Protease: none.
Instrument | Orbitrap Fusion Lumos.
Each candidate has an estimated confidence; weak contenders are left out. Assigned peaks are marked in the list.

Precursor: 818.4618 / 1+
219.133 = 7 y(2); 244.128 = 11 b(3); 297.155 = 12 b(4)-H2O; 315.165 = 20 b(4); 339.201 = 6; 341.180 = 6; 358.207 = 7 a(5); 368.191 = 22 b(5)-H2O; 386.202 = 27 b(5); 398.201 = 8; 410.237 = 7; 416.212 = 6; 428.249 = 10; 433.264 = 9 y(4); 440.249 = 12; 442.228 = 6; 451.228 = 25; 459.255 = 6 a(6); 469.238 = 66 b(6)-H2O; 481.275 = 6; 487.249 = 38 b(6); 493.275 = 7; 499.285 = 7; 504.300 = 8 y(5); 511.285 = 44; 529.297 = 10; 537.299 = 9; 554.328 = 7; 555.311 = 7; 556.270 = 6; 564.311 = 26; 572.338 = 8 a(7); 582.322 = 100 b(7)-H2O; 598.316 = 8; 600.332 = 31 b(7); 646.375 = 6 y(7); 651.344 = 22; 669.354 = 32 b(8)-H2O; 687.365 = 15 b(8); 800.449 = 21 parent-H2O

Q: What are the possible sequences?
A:
  TAAAATLSL (95%)